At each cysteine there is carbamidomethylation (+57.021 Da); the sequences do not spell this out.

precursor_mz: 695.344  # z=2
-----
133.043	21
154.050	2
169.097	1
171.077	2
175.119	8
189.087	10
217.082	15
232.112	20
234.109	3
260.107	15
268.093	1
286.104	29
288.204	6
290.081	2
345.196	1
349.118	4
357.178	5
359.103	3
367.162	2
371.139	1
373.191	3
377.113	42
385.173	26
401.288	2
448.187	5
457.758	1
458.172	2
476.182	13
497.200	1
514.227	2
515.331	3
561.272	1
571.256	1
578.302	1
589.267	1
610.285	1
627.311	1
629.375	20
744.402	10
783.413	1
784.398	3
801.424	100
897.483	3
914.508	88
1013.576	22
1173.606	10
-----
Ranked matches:
  SECVIGDNNIIR - 99%
Modifications: only the fixed ones
Monoisotopic mass: 1388.6718 Da
Intensity explained: 85%
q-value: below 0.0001
Order not shown by the fragments: S1-E2
Fragment matches: [(133.043, "Imm-C(cam)"), (175.119, "y1"), (189.087, "a2"), (217.082, "b2"), (232.112, "int. CV-CO"), (260.107, "int. CV"), (288.204, "y2"), (290.081, "int. EC"), (349.118, "a3"), (359.103, "b3-H2O"), (373.191, "int. CVI"), (377.113, "b3"), (401.288, "y3"), (448.187, "a4"), (457.758, "y8++"), (458.172, "b4-H2O"), (476.182, "b4"), (515.331, "y4"), (561.272, "a5"), (571.256, "b5-H2O"), (578.302, "y10-H2O++"), (589.267, "b5"), (629.375, "y5"), (744.402, "y6"), (783.413, "y7-H2O"), (784.398, "y7-NH3"), (801.424, "y7"), (897.483, "y8-NH3"), (914.508, "y8"), (1013.576, "y9"), (1173.606, "y10")]

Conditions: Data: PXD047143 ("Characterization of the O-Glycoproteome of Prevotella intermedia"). The biological material was derived from Prevotella intermedia ATCC 25611 = DSM 20706. Conditions of this sample: strain: ATCC 25611. Proteins were cut into peptides with trypsin. MS instrument: Orbitrap Fusion Lumos.